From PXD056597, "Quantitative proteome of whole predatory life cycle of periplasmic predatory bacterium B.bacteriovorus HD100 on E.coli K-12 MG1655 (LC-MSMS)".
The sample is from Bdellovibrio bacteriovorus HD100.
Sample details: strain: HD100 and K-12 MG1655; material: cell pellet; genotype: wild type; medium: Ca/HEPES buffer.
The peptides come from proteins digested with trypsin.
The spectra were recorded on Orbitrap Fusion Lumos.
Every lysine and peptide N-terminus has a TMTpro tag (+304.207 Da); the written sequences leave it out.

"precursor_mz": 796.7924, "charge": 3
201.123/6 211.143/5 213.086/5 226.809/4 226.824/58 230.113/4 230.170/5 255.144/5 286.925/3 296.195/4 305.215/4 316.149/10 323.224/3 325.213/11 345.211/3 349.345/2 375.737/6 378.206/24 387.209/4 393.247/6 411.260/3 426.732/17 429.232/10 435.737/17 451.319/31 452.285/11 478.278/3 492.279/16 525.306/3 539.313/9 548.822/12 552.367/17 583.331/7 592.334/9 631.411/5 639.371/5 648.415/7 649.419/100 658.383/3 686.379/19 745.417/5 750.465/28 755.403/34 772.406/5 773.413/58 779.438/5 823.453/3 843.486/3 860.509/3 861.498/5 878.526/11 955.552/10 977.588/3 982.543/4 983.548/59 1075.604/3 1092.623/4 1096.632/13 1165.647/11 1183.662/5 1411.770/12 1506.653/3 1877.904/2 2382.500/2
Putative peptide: FSFSPILSLDVQTPTK, firm
Elemental formula: C99[13C]14H180N20[15N]4O31; Calculated monoisotopic mass: 2387.3597 Da; Error: -1.8 ppm; Cleavages seen: 14 of 15; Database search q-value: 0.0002; Protein match: Uncharacterized protein (Bd1743, Q6MM95); Taxon: Bdellovibrio bacteriovorus; Measured neutral mass: 2387.355 Da
Peak annotations: y(1) (451.319), y(2) (552.367), y(3) (649.419), y(3)(2+) (325.213), y(4) (750.465), y(4)(2+) (375.737), y(5) (878.526), y(6) (977.588), y(7) (1092.623), b(1) (452.285), b(2) (539.313), b(3) (686.379), b(4) (773.413), b(6) (983.548), b(7) (1096.632), b(8) (1183.662), b(10) (1411.770), y(3)-H2O (631.411), y(5)-H2O (860.509), y(5)-NH3 (861.498), y(13)-NH3(2+) (843.486), b(4)-H2O (755.403), b(8)-H2O (1165.647), a(3) (658.383), a(4) (745.417), a(6) (955.552), int. LS (201.123), int. PI (211.143), int. QT (230.113), int. SLD (316.149), int. SPIL (411.260), int. LSLD (429.232), int. PILSLD (639.371), intact tag (305.215)